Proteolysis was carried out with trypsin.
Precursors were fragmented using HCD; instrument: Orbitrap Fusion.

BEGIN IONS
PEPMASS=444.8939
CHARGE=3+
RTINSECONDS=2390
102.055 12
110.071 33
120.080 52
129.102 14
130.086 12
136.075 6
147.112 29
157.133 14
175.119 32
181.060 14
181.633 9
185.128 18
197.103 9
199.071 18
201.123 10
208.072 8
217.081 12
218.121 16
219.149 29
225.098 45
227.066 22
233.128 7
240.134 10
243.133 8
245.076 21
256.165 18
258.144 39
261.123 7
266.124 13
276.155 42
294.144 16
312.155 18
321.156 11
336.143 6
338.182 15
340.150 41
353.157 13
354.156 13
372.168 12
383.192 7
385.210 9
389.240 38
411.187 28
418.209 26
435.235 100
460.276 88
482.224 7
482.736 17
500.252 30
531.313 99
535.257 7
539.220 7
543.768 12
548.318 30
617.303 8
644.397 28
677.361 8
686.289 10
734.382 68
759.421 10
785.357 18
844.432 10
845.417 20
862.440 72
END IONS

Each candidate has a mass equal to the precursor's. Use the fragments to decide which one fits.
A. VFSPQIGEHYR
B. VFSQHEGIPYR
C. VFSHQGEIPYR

C, VFSHQGEIPYR.

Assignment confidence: very strong
Fragment assignments:
- immonium E, 102.055
- immonium H, 110.071
- immonium F, 120.080
- immonium Y, 136.075
- y1, 175.119
- int(SH-CO), 197.103
- y3^2, 218.121
- a2, 219.149
- int(SH), 225.098
- int(PY-CO), 233.128
- int(EI), 243.133
- int(PY), 261.123
- int(HQ), 266.124
- y2-NH3, 321.156
- y2, 338.182
- int(SHQ), 353.157
- int(FSH-H2O), 354.156
- int(FSH), 372.168
- y3-NH3, 418.209
- y3, 435.235
- y8^2, 500.252
- y9-NH3^2, 535.257
- y9^2, 543.768
- y4, 548.318
- y10^2, 617.303
- y5, 677.361
- y6, 734.382
- b7, 785.357
- y7-H2O, 844.432
- y7-NH3, 845.417
- y7, 862.440
Probable second peptide in the scan: EDLAALEK, 2+, precursor 444.74. Ions: y1 147.112, b2 245.076, y2 276.155, y3 389.240, y4 460.276, y5 531.313, y6 644.397, y7 759.421